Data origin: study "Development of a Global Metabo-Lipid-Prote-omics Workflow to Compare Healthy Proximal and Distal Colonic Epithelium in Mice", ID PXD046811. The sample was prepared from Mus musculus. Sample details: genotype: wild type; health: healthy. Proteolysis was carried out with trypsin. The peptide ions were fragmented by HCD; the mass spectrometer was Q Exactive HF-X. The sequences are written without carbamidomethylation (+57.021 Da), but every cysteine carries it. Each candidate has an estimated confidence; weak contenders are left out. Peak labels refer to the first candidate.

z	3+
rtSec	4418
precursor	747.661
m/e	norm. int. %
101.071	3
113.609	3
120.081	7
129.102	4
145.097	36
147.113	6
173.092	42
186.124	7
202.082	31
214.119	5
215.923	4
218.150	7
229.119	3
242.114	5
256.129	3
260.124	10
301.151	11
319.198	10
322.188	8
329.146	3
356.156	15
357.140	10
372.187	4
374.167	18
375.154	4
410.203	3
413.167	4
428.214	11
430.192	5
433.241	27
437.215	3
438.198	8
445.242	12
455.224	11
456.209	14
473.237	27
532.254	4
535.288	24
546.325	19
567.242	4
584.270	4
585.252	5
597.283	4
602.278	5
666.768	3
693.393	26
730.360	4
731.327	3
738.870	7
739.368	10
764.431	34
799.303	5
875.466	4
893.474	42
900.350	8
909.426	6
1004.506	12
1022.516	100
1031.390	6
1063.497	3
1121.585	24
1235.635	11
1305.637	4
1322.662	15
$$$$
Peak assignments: 120.081 (imm F) | 322.188 (y2) | 437.215 (y3) | 532.254 (b10^2) | 597.283 (b5) | 666.768 (y11^2) | 799.303 (y6) | 900.350 (y7) | 909.426 (b8) | 1031.390 (y8) | 1063.497 (b10)
Match: CIVHSPTNPGFMTCSDDFR
Match probability: 90%
Alternative assignments: none in contention
Intensity explained: 7%
Backbone bonds with an ion: 8 of 18
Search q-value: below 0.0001
From protein: Cleavage stimulation factor subunit 1 (Cstf1, Q99LC2)
Protein positions: 402-420
Measured neutral mass: 2239.961 Da
Residues the ladder does not order: C1-S5, P6-N8, P9-G10, C14-D16, F18-R19
Looks chimeric with: TASNVEEAFINTAK/2 at m/z 747.88, with 147.113 (y1) | 173.092 (b2) | 218.150 (y2) | 260.124 (b3) | 319.198 (y3) | 374.167 (b4) | 433.241 (y4) | 473.237 (b5) | 546.325 (y5) | 602.278 (b6) | 693.393 (y6) | 764.431 (y7) | 893.474 (y8) | 1022.516 (y9) | 1121.585 (y10) | 1235.635 (y11) | 1322.662 (y12)